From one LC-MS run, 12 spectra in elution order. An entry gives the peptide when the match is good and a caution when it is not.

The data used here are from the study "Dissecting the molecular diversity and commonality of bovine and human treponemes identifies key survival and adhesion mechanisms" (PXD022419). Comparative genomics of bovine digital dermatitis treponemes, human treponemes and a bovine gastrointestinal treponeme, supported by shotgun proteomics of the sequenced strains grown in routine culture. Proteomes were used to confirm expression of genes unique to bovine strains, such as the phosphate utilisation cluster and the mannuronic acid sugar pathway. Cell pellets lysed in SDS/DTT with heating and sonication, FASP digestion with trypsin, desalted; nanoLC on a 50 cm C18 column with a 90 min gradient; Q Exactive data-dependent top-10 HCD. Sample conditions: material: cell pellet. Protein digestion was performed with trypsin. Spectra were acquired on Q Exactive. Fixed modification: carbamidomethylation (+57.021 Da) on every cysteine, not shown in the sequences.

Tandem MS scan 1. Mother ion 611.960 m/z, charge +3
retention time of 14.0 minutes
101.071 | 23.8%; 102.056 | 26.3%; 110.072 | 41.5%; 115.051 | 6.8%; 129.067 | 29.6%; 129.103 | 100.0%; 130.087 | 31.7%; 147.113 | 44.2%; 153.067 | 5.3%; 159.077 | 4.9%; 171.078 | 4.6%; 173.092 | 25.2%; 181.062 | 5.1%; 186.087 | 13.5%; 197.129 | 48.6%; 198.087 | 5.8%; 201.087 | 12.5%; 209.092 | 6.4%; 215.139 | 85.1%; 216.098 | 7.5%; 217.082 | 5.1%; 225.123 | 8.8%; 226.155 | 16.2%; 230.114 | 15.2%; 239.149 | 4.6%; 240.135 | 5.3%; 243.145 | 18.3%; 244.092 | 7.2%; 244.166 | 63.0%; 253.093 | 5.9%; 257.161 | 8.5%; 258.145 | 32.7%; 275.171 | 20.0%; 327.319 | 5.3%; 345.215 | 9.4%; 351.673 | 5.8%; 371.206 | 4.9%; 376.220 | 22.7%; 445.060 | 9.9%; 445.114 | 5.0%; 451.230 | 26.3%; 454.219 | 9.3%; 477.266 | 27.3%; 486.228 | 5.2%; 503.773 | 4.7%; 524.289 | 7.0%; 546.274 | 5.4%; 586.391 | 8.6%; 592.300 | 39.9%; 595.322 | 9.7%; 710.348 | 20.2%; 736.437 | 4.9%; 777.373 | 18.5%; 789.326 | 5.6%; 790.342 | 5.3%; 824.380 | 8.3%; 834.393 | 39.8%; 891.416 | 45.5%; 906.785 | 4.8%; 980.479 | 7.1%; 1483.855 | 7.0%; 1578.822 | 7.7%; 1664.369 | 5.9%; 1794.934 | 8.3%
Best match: EINKGADNTGGGQDTTQK (prob. 90%)
Formula: C72H120N24O32
From protein: CobQ/CobB/MinD/ParA nucleotide binding domain-containing protein (HMPREF9195_01577, A0AA87TG75)
Residues the ladder does not order: E1-T9, G12-Q13
Interpreted peaks: {"Imm-Q": 101.071, "a1": 102.056, "int GG": 115.051, "int GA": 129.067, "y1-H2O": 129.103, "y1-NH3": 130.087, "y1": 147.113, "int TG": 159.077, "int GQ": 186.087, "int NT-H2O": 198.087, "a2": 215.139, "int NT": 216.098, "int DT": 217.082, "b2-H2O": 225.123, "int TQ": 230.114, "int NK": 243.145, "int QD": 244.092, "y2-H2O": 257.161, "y2-NH3": 258.145, "y2": 275.171, "y6-H2O²⁺": 351.673, "int NKGA": 371.206, "y3": 376.220, "y4": 477.266, "y5": 592.300, "b6-H2O": 595.322, "b7-H2O": 710.348, "y7": 777.373, "y8": 834.393, "y9": 891.416}

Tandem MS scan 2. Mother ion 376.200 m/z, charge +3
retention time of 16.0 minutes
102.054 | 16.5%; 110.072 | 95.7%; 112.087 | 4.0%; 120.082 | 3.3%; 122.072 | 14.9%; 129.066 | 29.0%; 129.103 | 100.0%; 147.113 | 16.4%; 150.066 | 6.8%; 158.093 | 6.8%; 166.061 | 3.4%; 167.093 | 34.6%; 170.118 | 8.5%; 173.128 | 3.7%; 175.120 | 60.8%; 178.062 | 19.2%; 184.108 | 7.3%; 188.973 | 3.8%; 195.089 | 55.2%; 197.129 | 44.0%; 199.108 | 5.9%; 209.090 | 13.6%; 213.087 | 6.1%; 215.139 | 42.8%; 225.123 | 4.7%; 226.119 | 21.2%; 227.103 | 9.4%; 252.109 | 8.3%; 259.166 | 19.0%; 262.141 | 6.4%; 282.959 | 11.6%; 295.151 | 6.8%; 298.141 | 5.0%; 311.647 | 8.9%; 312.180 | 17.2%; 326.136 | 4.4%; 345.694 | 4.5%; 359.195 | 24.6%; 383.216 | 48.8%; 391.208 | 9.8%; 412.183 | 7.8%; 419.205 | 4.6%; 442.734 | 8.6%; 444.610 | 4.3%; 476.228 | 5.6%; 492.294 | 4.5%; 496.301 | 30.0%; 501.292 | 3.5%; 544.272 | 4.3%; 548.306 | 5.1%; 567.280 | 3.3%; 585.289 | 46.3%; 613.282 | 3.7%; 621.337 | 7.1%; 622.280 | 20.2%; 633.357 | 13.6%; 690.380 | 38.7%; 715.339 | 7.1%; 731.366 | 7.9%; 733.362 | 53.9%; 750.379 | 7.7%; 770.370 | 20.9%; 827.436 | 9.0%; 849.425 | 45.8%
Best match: EIGHGHLAHR (prob. 90%)
Formula: C48H75N19O13
From protein: Polyribonucleotide nucleotidyltransferase (pnp, A0AA87NT67)
Residues the ladder does not order: E1-I2
Interpreted peaks: {"a1": 102.054, "Imm-H": 110.072, "Imm-R-NH3": 112.087, "y1-NH3": 158.093, "y1": 175.120, "a2": 215.139, "b2-H2O": 225.123, "int GHG": 252.109, "y2-NH3": 295.151, "y2": 312.180, "y6²⁺": 345.694, "y3": 383.216, "b4-H2O": 419.205, "y8²⁺": 442.734, "b5-H2O": 476.228, "y4": 496.301, "b6-H2O": 613.282, "y5": 633.357, "y6": 690.380, "y7": 827.436}

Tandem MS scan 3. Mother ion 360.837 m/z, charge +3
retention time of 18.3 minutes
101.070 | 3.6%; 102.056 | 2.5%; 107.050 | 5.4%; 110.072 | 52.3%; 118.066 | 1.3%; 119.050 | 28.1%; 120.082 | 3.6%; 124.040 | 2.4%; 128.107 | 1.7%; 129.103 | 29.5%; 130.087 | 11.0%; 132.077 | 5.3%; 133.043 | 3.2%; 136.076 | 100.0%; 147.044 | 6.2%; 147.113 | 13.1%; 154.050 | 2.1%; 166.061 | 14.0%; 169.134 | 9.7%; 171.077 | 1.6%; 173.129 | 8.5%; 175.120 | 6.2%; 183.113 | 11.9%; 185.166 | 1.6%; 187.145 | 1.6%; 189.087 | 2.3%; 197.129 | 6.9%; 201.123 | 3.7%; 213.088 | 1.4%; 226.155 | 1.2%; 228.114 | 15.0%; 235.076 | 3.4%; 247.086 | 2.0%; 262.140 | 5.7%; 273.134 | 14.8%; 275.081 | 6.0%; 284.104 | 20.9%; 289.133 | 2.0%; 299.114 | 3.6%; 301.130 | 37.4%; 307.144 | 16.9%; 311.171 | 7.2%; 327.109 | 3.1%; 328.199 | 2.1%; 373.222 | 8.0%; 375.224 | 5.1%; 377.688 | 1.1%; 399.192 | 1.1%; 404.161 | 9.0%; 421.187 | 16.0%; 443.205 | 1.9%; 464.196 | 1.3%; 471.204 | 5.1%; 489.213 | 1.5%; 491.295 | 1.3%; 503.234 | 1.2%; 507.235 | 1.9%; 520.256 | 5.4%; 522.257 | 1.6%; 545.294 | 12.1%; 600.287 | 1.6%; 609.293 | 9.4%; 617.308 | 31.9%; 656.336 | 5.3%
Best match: YYHPVNCK (prob. 99%)
Formula: C49H69N13O13S
From protein: Peptidase M16C associated domain-containing protein (HMPREF9195_02076, A0AA87TE74)
Residues the ladder does not order: none
Interpreted peaks: {"Imm-H": 110.072, "y1-H2O": 129.103, "y1-NH3": 130.087, "Imm-C(cam)": 133.043, "Imm-Y": 136.076, "y1": 147.113, "int PV-CO": 169.134, "int PV": 197.129, "int NC-CO": 247.086, "int YH-CO": 273.134, "int NC": 275.081, "y2-H2O": 289.133, "int YH": 301.130, "y2": 307.144, "int PVN": 311.171, "y6²⁺": 377.688, "y3-NH3": 404.161, "y3": 421.187, "b3": 464.196, "int PVNC": 471.204, "y4-NH3": 503.234, "y4": 520.256, "y5-NH3": 600.287, "y5": 617.308}

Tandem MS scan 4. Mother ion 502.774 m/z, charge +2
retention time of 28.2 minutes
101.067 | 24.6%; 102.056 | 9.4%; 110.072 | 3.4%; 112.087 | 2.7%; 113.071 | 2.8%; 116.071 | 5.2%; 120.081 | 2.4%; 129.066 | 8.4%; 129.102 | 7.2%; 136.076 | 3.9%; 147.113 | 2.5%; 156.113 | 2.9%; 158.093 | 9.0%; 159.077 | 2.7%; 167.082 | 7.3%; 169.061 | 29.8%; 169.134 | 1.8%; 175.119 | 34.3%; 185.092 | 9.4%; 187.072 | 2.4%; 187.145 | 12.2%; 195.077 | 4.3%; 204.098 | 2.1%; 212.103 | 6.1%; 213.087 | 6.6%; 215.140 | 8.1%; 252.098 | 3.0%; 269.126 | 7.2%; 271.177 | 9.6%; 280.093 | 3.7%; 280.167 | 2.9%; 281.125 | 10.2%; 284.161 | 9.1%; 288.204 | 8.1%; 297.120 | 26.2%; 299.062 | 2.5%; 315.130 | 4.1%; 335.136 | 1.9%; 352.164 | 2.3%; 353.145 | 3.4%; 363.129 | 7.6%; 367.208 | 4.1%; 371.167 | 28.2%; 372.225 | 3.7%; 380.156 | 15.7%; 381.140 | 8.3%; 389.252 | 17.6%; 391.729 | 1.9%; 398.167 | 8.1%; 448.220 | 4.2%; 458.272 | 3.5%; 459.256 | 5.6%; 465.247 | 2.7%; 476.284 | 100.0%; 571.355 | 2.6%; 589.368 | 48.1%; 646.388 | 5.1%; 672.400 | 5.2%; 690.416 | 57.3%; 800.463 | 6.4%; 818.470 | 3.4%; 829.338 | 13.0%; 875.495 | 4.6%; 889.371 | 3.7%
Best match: EGQTLSTLR (prob. 70%); EGQTLSTIR (prob. 25%)
These differ only by I and L, which have the same mass.
Interpreted peaks for the leading candidate: {"a1": 102.056, "Imm-R-NH3": 112.087, "y1-NH3": 158.093, "a2": 159.077, "b2-H2O": 169.061, "y1": 175.119, "b2": 187.072, "int TL-CO": 187.145, "int TL": 215.140, "y2-NH3": 271.177, "y2": 288.204, "b3-H2O": 297.120, "b3": 315.130, "y3-NH3": 372.225, "y3": 389.252, "b4-H2O": 398.167, "y4-H2O": 458.272, "y4-NH3": 459.256, "y4": 476.284, "y5-H2O": 571.355, "y5": 589.368, "y6-H2O": 672.400, "y6": 690.416, "y7-H2O": 800.463, "y7": 818.470, "y8": 875.495}

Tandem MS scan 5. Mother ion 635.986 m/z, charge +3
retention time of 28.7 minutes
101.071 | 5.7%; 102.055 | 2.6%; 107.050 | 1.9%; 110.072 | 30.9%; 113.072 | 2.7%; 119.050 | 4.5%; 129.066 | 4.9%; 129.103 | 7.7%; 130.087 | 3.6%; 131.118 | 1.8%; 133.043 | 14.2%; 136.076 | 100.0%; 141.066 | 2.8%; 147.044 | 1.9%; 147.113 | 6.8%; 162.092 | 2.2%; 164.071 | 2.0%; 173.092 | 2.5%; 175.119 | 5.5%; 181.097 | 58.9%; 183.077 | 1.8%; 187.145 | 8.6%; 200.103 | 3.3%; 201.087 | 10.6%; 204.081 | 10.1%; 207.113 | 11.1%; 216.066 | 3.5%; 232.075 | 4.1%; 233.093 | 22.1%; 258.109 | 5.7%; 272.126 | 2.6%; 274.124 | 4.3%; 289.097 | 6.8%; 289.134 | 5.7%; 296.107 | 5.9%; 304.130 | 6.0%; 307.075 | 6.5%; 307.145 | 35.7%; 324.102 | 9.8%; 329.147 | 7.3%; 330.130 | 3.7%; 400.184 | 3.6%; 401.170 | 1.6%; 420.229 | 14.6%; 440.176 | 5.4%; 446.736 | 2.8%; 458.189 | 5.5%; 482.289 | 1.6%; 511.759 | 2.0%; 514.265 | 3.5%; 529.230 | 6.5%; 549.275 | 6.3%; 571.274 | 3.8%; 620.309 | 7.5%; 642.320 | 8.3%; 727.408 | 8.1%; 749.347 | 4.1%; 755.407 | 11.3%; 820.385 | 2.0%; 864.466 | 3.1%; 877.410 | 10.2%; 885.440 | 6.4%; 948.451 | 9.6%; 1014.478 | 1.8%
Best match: ERVEQLHEANSMLGHR (prob. 90%)
Formula: C78H128N28O26S
From protein: Pyruvate, phosphate dikinase (HMPREF9195_01459, A0AA87NQM2)
Residues the ladder does not order: E1-E4, A9-M12, L13-H15
Interpreted peaks: {"Imm-Q": 101.071, "a1": 102.055, "Imm-H": 110.072, "y1": 175.119, "b7²⁺": 446.736, "y4": 482.289, "b4": 514.265, "b5": 642.320, "a6": 727.408, "b6": 755.407, "y8": 885.440, "y9": 1014.478}
Apparently also in the isolation window: YCAGAEAEICK (2+), giving y1 147.113, y2 307.145, b2 324.102, y3 420.229, y4 549.275, y5 620.309, y6 749.347, y7 820.385, y8 877.410, y9 948.451

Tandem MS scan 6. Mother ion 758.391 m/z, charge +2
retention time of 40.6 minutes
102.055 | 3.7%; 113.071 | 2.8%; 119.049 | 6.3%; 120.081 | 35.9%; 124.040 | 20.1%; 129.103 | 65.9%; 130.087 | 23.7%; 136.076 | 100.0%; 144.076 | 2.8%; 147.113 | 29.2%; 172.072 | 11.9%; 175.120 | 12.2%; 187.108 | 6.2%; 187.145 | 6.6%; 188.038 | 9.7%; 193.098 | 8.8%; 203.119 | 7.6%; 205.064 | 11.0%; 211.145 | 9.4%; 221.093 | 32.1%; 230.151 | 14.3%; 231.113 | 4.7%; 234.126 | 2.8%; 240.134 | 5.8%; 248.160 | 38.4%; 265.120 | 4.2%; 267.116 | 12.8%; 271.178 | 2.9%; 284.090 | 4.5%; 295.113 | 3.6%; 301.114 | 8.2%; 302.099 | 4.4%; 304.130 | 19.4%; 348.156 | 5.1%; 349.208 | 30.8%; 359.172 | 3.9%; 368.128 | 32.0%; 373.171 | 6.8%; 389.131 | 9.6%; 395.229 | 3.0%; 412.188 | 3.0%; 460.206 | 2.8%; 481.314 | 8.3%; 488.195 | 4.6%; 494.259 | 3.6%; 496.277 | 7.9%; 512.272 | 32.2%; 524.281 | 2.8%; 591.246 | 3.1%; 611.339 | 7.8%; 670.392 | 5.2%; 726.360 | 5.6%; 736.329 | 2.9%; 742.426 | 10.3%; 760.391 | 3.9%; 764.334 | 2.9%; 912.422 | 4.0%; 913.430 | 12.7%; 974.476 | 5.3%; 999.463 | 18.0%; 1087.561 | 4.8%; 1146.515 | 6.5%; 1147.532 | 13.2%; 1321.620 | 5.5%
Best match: NGEKLDVTYTFTK (prob. 99%)
Formula: C68H106N16O23
From protein: Bacterial repeat domain-containing protein (HMPREF9195_01529, A0AA87TEI9)
Residues the ladder does not order: N1-G2, D6-V7, T8-Y9
Interpreted peaks: {"Imm-E": 102.055, "Imm-F": 120.081, "y1-H2O": 129.103, "y1-NH3": 130.087, "Imm-Y": 136.076, "a2": 144.076, "y1": 147.113, "b2": 172.072, "y2-H2O": 230.151, "y2": 248.160, "b3-NH3": 284.090, "b3": 301.114, "y3": 395.229, "int YTF": 412.188, "y4": 496.277, "b5-H2O": 524.281, "y6": 760.391, "y8": 974.476, "y9": 1087.561}
Apparently also in the isolation window: YGM[+15.9949]FSGEDVYTTK (2+), giving b2 221.093, y3 349.208, b3 368.128, y4 512.272, y5 611.339, y9 999.463

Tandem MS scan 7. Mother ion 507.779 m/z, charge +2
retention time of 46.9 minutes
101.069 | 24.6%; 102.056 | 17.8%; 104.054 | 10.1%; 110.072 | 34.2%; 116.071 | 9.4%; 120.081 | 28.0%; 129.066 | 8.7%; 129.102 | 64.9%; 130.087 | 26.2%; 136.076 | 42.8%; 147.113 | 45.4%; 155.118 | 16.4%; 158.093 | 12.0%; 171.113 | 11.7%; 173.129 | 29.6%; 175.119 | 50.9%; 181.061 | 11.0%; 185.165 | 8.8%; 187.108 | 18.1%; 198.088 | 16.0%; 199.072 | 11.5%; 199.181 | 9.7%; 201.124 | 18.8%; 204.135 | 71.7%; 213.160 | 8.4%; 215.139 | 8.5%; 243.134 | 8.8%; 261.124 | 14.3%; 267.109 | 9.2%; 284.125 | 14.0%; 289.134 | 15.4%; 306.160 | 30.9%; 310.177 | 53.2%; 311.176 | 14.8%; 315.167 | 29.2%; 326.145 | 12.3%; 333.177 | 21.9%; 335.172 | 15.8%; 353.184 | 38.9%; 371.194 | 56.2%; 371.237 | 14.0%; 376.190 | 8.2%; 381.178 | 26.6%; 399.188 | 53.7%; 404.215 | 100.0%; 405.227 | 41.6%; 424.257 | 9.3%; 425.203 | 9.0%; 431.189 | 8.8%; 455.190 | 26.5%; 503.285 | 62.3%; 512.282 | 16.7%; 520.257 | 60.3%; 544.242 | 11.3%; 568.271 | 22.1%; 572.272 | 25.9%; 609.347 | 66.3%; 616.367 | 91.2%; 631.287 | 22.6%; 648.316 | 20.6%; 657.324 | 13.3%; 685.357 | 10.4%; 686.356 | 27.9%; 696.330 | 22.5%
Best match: [-17.0265]-QSSILVAEGK (prob. 99%)
Formula: C44H75N11O16
From protein: Protein QmcA (HMPREF9195_01783, A0AA87TEC0)
Residues the ladder does not order: Q1-S2, S3-I4
Interpreted peaks: {"Imm-E": 102.056, "y1-H2O": 129.102, "y1-NH3": 130.087, "y1": 147.113, "b2-H2O": 181.061, "y2-NH3": 187.108, "b2": 199.072, "y2": 204.135, "y3-H2O": 315.167, "y3": 333.177, "a4": 371.194, "b4-H2O": 381.178, "b4": 399.188, "y4": 404.215, "y5": 503.285, "y6": 616.367}
Apparently also in the isolation window: TSHEIQKIEEVSQDVMR (4+), giving y1 175.119, y2 306.160, b3 326.145, y3 405.227, b4 455.190, y4 520.257, b5 568.271, y5 648.316, b6 696.330

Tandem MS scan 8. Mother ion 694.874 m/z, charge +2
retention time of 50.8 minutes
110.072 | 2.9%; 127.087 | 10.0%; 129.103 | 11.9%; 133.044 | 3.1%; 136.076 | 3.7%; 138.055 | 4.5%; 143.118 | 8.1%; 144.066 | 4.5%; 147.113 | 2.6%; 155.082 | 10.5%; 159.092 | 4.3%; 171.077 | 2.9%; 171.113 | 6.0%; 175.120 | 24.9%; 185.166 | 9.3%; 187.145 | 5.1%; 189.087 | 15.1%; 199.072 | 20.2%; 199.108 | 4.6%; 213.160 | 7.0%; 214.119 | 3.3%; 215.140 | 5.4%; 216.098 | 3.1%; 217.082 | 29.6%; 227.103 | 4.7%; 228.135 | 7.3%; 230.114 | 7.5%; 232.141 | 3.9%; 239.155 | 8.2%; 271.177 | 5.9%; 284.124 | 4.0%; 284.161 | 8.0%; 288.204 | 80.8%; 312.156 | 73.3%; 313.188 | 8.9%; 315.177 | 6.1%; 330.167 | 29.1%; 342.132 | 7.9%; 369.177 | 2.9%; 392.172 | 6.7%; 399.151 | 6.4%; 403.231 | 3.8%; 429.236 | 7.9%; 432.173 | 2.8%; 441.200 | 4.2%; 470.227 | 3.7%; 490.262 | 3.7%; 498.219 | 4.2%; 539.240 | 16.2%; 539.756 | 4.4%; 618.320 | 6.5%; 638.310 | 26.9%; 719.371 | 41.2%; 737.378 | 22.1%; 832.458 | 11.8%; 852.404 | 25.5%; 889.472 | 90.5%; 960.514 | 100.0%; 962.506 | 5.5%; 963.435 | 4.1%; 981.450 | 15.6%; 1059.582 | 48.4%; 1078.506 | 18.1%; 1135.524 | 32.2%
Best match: DTIVAGITQSDLR (prob. 99%)
Formula: C58H101N17O22
From protein: Glutamyl-tRNA(Gln) amidotransferase subunit C (HMPREF9195_01857, A0AA87NTK6)
Residues the ladder does not order: D1-T2
Interpreted peaks: {"int VA-CO": 143.118, "int VA": 171.113, "y1": 175.120, "int IV-CO": 185.166, "int TI-CO": 187.145, "a2": 189.087, "b2-H2O": 199.072, "int IV": 213.160, "int TI": 215.140, "int QS": 216.098, "b2": 217.082, "int VAG": 228.135, "int TQ": 230.114, "y2-NH3": 271.177, "y2": 288.204, "b3-H2O": 312.156, "b3": 330.167, "y3": 403.231, "b4": 429.236, "int TQSD": 432.173, "y4": 490.262, "y5": 618.320, "y6": 719.371, "y7": 832.458, "y8": 889.472, "y9": 960.514, "y10": 1059.582}
Apparently also in the isolation window: VGVGPEDVVFCGR (2+), giving y2 232.141, b4 313.188, y3 392.172, y4 539.240, y5 638.310, y6 737.378, y7 852.404, y8 981.450, y9 1078.506, y10 1135.524

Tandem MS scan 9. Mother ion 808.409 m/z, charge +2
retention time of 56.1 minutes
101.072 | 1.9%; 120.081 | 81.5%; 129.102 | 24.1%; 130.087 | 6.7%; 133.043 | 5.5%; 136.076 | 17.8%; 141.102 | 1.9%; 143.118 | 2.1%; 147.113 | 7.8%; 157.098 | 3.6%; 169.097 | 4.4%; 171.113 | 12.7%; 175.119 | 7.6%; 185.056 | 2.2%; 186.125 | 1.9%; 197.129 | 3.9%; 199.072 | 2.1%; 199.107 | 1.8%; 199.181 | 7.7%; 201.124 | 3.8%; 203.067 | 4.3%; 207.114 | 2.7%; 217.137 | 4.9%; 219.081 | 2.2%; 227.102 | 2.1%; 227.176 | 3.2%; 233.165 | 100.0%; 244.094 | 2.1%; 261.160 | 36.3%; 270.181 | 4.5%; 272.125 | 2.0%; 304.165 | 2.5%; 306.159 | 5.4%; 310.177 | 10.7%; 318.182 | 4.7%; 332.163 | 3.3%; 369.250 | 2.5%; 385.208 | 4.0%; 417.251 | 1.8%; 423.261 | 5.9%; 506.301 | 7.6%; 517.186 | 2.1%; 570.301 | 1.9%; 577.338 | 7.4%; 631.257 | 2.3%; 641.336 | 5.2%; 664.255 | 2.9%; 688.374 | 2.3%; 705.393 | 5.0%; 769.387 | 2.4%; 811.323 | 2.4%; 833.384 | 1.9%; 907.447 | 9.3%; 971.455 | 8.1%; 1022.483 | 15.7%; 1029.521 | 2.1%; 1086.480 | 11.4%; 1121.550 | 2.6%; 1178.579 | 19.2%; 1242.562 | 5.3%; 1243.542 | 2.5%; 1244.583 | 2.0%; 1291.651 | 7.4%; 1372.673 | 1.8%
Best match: FIIGVDSDQAM[+15.9949]LYK (prob. 99%)
Formula: C73H114N16O23S
From protein: ABC transporter substrate-binding protein PnrA-like domain-containing protein (HMPREF9195_01189, A0AA87NRV4)
Residues the ladder does not order: F1-I2, G4-V5, S7-D8
Interpreted peaks: {"Imm-Q": 101.072, "Imm-F": 120.081, "y1-H2O": 129.102, "y1-NH3": 130.087, "Imm-Y": 136.076, "int IG-CO": 143.118, "y1": 147.113, "int GV": 157.098, "int IG": 171.113, "int DS-H2O": 185.056, "int II-CO": 199.181, "int DS": 203.067, "int AM[+15.9949]": 219.081, "int II": 227.176, "a2": 233.165, "int DQ": 244.094, "b2": 261.160, "int IGV": 270.181, "int GVD": 272.125, "y2": 310.177, "int AM[+15.9949]L": 332.163, "int IGVD": 385.208, "y3": 423.261, "y4-CH4SO": 506.301, "y4": 570.301, "y5-CH4SO": 577.338, "y5": 641.336, "y6-CH4SO": 705.393, "y6": 769.387, "y8": 971.455, "y9-CH4SO": 1022.483, "y9": 1086.480, "y10-CH4SO": 1121.550, "y11-CH4SO": 1178.579, "y11": 1242.562, "y12-CH4SO": 1291.651}

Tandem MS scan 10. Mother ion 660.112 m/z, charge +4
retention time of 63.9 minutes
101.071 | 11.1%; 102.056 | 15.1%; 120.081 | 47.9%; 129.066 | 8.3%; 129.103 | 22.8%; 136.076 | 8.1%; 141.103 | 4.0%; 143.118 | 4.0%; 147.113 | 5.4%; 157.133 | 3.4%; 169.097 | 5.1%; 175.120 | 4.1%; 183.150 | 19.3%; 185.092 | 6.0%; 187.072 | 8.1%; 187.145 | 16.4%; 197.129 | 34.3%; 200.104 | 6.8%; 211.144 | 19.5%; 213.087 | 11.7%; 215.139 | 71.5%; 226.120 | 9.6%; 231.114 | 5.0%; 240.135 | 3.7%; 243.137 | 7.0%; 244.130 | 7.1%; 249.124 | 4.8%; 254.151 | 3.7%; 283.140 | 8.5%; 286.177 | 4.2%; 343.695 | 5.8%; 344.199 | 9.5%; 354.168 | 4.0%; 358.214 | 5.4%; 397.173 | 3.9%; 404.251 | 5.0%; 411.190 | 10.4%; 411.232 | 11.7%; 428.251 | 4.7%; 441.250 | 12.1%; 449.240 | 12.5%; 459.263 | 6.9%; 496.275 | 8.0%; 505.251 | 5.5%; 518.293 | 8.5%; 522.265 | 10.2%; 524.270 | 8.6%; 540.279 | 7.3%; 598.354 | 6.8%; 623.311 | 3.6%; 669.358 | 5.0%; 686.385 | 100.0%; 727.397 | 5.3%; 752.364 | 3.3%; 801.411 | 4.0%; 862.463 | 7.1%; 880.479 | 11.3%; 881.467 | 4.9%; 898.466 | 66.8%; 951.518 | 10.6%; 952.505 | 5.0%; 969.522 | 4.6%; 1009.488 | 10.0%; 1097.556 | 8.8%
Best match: EIEGIDKLAPLFTIAQPDPANKEK (prob. 90%)
Formula: C119H193N29O38
From protein: Lipoprotein (HMPREF9195_01444, A0AA87NQL0)
Residues the ladder does not order: E1-I2, E3-A9, P10-I14, A15-Q16, P19-A20, K22-E23
Interpreted peaks: {"Imm-Q": 101.071, "a1": 102.056, "Imm-F": 120.081, "y1-H2O": 129.103, "int AP-CO": 141.103, "y1": 147.113, "int AP": 169.097, "int PL-CO": 183.150, "int PD-CO": 185.092, "int EG": 187.072, "int AQ": 200.104, "int PL": 211.144, "int PD": 213.087, "a2": 215.139, "int QP": 226.120, "int FT-H2O": 231.114, "b2": 243.137, "int DK": 244.130, "int FT": 249.124, "int PAN": 283.140, "int TIA": 286.177, "y6²⁺": 343.695, "b3-H2O": 354.168, "int PLF": 358.214, "y3": 404.251, "b4-H2O": 411.190, "int DKLA": 428.251, "int PLFT": 459.263, "y9-NH3²⁺": 505.251, "y4": 518.293, "b5-H2O": 524.270, "y10-H2O²⁺": 540.279, "int PDPANK": 623.311, "y6-NH3": 669.358, "y6": 686.385, "y7": 801.411, "b8-H2O": 880.479, "b8-NH3": 881.467, "y8": 898.466, "b9-H2O": 951.518, "b9-NH3": 952.505, "b9": 969.522, "y9-NH3": 1009.488, "y10": 1097.556}

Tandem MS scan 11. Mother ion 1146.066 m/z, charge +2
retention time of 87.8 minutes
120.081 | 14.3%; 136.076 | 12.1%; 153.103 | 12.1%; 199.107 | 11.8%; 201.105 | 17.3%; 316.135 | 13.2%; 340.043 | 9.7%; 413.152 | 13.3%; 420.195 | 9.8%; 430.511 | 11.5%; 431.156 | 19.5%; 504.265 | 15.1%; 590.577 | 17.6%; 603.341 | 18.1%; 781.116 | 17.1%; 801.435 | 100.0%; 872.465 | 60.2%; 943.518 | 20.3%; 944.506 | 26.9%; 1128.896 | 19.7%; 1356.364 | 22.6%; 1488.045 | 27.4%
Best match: SDAPMSDALEALFAAPTVDELK (prob. 60%)
Interpreted peaks: {"Imm-F": 120.081, "int PT": 199.107, "int PMSD": 431.156, "y4": 504.265, "y5": 603.341, "y7": 801.435, "y8": 872.465, "y9": 943.518}

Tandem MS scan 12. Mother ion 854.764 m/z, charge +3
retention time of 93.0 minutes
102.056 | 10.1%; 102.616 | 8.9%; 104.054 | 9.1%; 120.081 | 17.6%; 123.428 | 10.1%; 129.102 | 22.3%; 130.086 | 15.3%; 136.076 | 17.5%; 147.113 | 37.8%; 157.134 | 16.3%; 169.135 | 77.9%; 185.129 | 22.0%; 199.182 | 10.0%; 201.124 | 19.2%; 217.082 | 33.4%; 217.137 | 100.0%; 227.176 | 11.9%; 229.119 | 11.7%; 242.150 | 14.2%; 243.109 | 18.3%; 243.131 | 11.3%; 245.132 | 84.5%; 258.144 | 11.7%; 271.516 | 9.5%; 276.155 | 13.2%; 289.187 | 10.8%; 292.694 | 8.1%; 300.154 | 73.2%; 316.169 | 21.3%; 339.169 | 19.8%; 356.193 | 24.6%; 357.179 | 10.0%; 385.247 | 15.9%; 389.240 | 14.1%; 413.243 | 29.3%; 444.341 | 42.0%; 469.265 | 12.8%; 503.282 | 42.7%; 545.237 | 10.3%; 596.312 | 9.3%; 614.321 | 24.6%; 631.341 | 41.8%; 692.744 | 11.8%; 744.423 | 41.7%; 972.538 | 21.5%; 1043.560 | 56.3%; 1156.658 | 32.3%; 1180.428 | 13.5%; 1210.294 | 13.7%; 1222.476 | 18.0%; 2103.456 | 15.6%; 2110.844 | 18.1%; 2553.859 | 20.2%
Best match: IMAADSNDSTTDAILADIIQNLEK (prob. 99%)
Formula: C107H180N28O42S
From protein: Antigen TyF1 (FUT82_14230, A0A0B7GSH7)
Residues the ladder does not order: I1-M2, A4-I14, L15-A16, D17-I18
Interpreted peaks: {"Imm-E": 102.056, "Imm-M": 104.054, "y1-H2O": 129.102, "y1-NH3": 130.086, "y1": 147.113, "int AI-CO": 157.134, "int AI": 185.129, "int IL-CO": 199.182, "int DI-CO": 201.124, "int TD": 217.082, "a2": 217.137, "int IL": 227.176, "int DI": 229.119, "int IQ": 242.150, "int QN": 243.109, "b2": 245.132, "y2-H2O": 258.144, "y2": 276.155, "int DAI": 300.154, "b3": 316.169, "int NLE-H2O": 339.169, "int IQN": 356.193, "int NLE": 357.179, "y3": 389.240, "y4": 503.282, "y5": 631.341, "y6": 744.423, "y8": 972.538, "y10": 1156.658}